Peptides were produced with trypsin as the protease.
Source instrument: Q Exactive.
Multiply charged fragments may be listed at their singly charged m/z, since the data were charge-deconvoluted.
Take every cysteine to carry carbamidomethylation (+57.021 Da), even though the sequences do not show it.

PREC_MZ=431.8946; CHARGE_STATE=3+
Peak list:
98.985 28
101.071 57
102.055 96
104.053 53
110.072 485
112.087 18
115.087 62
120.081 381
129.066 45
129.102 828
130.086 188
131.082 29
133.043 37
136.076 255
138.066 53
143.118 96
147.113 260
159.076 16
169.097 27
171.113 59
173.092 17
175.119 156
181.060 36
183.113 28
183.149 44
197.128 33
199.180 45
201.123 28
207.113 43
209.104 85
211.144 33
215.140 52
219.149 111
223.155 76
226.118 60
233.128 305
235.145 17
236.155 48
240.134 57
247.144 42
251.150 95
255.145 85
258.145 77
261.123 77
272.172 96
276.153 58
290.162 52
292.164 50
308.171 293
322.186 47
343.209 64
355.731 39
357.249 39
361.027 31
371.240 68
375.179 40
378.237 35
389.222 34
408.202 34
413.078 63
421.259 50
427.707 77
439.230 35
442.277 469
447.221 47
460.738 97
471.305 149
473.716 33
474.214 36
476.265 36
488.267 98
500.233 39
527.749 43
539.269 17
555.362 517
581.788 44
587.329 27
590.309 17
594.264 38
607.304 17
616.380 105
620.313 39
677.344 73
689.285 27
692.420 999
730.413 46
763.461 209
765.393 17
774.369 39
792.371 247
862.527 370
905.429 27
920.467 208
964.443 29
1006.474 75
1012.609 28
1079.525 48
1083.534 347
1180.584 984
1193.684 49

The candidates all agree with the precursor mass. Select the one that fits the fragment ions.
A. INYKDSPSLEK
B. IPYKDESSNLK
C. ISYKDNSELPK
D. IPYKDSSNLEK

D, which is IPYKDSSNLEK. Matched fragment ions of the b and y series: 5 for A, 8 for B, 5 for C and 11 for D.

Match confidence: high
Ions assigned:
147.113,y(1) +K
276.153,y(2) +E
590.309,y(5) +SNL
677.344,y(6) +S
792.371,y(7) +D
920.467,y(8) +K
460.738,y(8)^2+
1083.534,y(9) +Y
1180.584,y(10) +P
211.144,b(2) +IP
905.429,b(8)
129.102,y(1)-H2O
130.086,y(1)-NH3
258.145,y(2)-H2O
581.788,y(10)-H2O^2+
774.369,b(7)-NH3
183.149,a(2)
102.055,immonium E
136.076,immonium Y